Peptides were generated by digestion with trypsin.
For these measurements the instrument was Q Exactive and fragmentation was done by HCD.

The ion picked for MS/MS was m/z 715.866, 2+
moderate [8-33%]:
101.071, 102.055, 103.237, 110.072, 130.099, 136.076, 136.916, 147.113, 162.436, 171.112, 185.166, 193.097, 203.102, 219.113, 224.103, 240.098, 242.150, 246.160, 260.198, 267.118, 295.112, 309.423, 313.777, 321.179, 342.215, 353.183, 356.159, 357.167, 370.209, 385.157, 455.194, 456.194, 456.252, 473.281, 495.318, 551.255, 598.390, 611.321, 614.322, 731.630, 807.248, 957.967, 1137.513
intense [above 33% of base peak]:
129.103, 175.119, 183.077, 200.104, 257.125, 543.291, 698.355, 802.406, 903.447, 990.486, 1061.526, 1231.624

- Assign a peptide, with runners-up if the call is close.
  AQGLASTSTAPSPSR (prob. 99%)

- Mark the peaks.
  101.07 is immonium Q, 171.11 is int GL, 175.12 is y1, 183.08 is b2-NH3, 200.10 is b2, 240.10 is b3-NH3, 242.15 is int GLA, 257.13 is b3, 342.22 is a4, 353.18 is b4-NH3, 370.21 is b4, 543.29 is y5, 611.32 is b7-H2O, 614.32 is y6, 698.36 is b8-H2O, 802.41 is y8, 903.45 is y9, 990.49 is y10, 1061.53 is y11, 1231.62 is y13